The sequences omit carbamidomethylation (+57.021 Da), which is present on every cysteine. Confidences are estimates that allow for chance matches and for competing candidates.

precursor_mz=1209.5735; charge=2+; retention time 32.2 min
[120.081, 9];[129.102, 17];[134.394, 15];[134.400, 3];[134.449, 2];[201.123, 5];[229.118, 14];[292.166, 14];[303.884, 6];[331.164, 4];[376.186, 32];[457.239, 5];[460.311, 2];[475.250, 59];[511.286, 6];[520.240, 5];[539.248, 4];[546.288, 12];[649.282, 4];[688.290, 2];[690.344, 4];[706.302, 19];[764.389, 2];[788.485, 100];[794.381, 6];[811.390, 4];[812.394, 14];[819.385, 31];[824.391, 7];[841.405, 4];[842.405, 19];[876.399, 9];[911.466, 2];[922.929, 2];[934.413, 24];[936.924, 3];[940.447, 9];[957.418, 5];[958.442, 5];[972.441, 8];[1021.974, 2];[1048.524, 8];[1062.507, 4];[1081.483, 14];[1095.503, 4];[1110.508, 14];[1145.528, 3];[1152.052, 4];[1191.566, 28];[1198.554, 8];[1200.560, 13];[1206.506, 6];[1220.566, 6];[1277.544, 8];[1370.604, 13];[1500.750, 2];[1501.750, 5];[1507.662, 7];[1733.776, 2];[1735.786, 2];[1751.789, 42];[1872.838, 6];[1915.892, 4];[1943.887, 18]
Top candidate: DIFYKPFHGDIQCGGHAPGSSK
Estimated confidence: 99%
Modifications: only the fixed ones | Elemental formula: C108H156N30O32S | Theoretical neutral mass: 2417.1223 Da | Precursor error: +4.2 ppm | Cleavages seen: 13 of 21 | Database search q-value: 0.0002 | Species: Homo sapiens | Observed mass: 2417.132 Da
Annotated peaks: 120.081 = F immonium, 129.102 = y1-H2O, 201.123 = a2, 229.118 = b2, 292.166 = YK internal, 376.186 = b3, 457.239 = y5-H2O, 475.250 = y5, 539.248 = b4, 546.288 = y6, 764.389 = b6, 876.399 = y17(2+), 911.466 = b7, 936.924 = b16(2+), 940.447 = y18(2+), 957.418 = y10, 972.441 = b17(2+), 1021.974 = y19(2+), 1048.524 = b8, 1095.503 = y20(2+), 1152.052 = y21(2+), 1198.554 = y12, 1200.560 = prec-H2O(2+), 1220.566 = b10, 1370.604 = y14, 1507.662 = y15, 1733.776 = y17-H2O, 1735.786 = b15, 1751.789 = y17, 1872.838 = b16, 1915.892 = a17, 1943.887 = b17

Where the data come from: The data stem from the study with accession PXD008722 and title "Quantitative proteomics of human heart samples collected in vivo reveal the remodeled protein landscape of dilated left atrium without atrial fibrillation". The sample derives from Homo sapiens. Experimental condition: material: right atrium biopsy; clinical group: mitral valve regurgitation; fraction: 1. Proteolysis was carried out with trypsin. Instrument used: Q Exactive. Fragmentation used: HCD.